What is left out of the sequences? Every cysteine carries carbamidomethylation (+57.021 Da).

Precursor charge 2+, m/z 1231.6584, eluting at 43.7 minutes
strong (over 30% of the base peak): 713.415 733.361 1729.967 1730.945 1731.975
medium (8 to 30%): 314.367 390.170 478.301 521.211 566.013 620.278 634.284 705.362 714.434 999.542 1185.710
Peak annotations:
  713.415 y7
  1729.967 y17
  634.284 b5
  733.361 b6
  705.362 a6
  620.278 internal PEYMV
Best match: LPEYMVPSAFVLMGTLPLTPTGK
Confidence in the match: 60%
Also possible: none of these (confidence 40%)

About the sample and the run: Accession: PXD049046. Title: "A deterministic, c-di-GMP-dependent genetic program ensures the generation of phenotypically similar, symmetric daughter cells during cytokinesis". The sample originates from Myxococcus xanthus. The protease here was trypsin. Tandem mass spectra were obtained on Orbitrap Exploris 480 by means of HCD fragmentation.